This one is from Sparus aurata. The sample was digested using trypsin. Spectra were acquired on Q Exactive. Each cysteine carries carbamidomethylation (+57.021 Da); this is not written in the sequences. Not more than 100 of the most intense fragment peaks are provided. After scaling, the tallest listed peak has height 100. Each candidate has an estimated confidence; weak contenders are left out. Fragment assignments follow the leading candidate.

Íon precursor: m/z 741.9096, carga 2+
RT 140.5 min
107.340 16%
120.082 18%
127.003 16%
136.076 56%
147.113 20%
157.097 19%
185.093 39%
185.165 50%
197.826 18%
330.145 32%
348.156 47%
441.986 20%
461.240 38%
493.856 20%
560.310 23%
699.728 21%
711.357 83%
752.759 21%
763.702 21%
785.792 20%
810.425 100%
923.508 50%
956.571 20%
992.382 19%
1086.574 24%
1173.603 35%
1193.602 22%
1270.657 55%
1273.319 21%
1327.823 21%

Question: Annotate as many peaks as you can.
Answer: 711.357 y6; 810.425 y7; 923.508 y8; 1086.574 y9; 1173.603 y10; 1270.657 y11; 560.310 b5; 185.165 a2; 157.097 internal PS-CO; 185.093 internal PS; 330.145 internal PSY-H2O; 348.156 internal PSY; 461.240 internal PSYL; 120.082 immonium F; 136.076 immonium Y

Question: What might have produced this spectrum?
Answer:
1. LVPSYLVNFFGAR	99%

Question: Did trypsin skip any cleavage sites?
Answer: Count: 0.

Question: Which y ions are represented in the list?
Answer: y6, y7, y8, y9, y10 and y11.